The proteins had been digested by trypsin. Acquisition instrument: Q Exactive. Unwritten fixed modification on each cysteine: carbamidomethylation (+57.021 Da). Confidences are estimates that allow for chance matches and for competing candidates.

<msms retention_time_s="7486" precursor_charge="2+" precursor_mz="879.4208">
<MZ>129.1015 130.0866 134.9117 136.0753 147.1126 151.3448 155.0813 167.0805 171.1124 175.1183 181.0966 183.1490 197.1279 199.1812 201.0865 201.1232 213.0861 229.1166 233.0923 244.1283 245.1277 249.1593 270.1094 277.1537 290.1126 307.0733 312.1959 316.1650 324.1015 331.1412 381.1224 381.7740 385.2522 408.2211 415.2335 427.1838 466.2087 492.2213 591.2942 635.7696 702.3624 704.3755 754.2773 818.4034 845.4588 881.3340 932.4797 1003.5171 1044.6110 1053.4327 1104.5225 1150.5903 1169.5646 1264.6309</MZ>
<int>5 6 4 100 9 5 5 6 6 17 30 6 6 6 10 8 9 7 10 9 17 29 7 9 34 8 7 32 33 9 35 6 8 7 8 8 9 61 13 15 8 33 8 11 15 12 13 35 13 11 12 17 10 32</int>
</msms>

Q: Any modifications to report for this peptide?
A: Modifications to report: none.

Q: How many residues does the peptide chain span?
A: A total of 15 residues.

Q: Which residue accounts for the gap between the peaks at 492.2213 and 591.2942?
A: The residue matching the gap of 99.0729 is valine (V), residue mass 99.0684.

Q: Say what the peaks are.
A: y1-H2O at 129.1015, y1-NH3 at 130.0866, immonium Y at 136.0753, y1 at 147.1126, int GI at 171.1124, int DI-CO at 201.1232, int DI at 229.1166, b2 at 324.1015, int CGI at 331.1412, b3 at 381.1224, y4 at 492.2213, y5 at 591.2942, y6 at 704.3755, y8 at 932.4797, y9 at 1003.5171, y10 at 1150.5903, y11 at 1264.6309

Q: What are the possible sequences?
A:
* YCGINFADILVCQGK - 99%